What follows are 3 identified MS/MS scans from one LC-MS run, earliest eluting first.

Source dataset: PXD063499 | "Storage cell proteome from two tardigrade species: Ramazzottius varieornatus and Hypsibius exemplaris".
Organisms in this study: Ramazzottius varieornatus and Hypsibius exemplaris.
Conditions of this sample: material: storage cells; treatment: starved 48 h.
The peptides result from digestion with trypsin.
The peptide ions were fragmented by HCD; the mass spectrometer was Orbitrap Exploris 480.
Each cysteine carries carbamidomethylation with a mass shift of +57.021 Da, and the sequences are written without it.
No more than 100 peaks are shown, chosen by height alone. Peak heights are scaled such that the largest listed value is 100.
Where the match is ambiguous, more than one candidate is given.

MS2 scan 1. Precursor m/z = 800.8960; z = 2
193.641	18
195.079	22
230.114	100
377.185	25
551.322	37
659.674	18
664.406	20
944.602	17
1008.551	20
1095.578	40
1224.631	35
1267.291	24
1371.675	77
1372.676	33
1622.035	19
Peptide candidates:
1. TQFESTNEIGVFTK (probable, 90%)
Modified residues: none | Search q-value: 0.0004 | Protein match: Eukaryotic translation initiation factor 6 (EIF6, A0A1W0WN40)
Ions assigned: [(230.114, "b2"), (377.185, "b3"), (551.322, "y5"), (664.406, "y6"), (1008.551, "y9"), (1095.578, "y10"), (1224.631, "y11"), (1371.675, "y12"), (1372.676, "y12 isotope")]

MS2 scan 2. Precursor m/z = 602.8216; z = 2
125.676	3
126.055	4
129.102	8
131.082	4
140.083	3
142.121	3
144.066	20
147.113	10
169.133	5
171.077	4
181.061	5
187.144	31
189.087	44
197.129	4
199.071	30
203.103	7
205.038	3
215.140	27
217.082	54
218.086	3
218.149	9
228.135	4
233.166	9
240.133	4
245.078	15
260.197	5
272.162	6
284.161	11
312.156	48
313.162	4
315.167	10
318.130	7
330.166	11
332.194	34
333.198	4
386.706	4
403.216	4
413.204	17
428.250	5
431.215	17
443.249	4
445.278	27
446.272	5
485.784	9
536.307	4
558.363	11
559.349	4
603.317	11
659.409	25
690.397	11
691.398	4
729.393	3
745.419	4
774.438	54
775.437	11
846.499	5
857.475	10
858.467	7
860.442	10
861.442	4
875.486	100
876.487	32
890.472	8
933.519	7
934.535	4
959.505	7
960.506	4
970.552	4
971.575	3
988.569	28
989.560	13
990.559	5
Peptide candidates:
1. DTLTDTIINAK (probable, 90%)
Modified residues: none | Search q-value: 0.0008 | Protein match: Cyanate hydratase (BV898_02798, A0A1W0X7W5)
Ions assigned: [(129.102, "y1-H2O"), (147.113, "y1"), (187.144, "internal-TL-CO"), (189.087, "a2"), (197.129, "internal-TL-H2O"), (199.071, "b2-H2O"), (215.140, "internal-TL"), (217.082, "b2"), (218.086, "b2 isotope"), (218.149, "y2"), (228.135, "internal-IN"), (312.156, "b3-H2O"), (313.162, "b3-H2O isotope"), (315.167, "y3-NH3"), (318.130, "internal-TDT"), (330.166, "b3"), (332.194, "y3"), (333.198, "y3 isotope"), (413.204, "b4-H2O"), (428.250, "y4-NH3"), (431.215, "b4"), (443.249, "internal-DTII"), (445.278, "y4"), (485.784, "y9-H2O^2+"), (536.307, "y10-H2O^2+"), (558.363, "y5"), (659.409, "y6"), (774.438, "y7"), (775.437, "y7 isotope"), (857.475, "y8-H2O"), (875.486, "y8"), (876.487, "y8 isotope"), (970.552, "y9-H2O"), (988.569, "y9")]

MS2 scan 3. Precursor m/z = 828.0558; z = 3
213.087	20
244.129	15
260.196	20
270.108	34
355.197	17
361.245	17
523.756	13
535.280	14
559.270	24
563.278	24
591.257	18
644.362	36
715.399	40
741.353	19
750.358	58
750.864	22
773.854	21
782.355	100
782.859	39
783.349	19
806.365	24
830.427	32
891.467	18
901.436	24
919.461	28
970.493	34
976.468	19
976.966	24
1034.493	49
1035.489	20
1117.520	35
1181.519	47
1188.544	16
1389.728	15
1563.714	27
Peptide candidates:
1. VGYATAADGIPDGIM(ox)GM(ox)DAGPETIK (probable, 90%)
Modified residues: oxidation on M15 and oxidation on M17 | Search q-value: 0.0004 | Protein match: Phosphoglycerate kinase (BV898_05579, A0A1W0WZE4)
Ions assigned: [(213.087, "internal-PD"), (244.129, "internal-ATA"), (260.196, "y2"), (270.108, "internal-PDG"), (361.245, "y3"), (563.278, "b6"), (591.257, "y11^2+"), (644.362, "y6"), (715.399, "y7"), (750.358, "y15-CH4SO^2+"), (750.864, "y15-CH4SO^2+ isotope"), (773.854, "y15-NH3^2+"), (782.355, "y15^2+"), (782.859, "y15^2+ isotope"), (806.365, "b9"), (830.427, "y8"), (901.436, "b10-H2O"), (919.461, "b10"), (1034.493, "y10"), (1035.489, "y10 isotope"), (1117.520, "y11-CH4SO"), (1181.519, "y11"), (1188.544, "b13"), (1563.714, "y15")]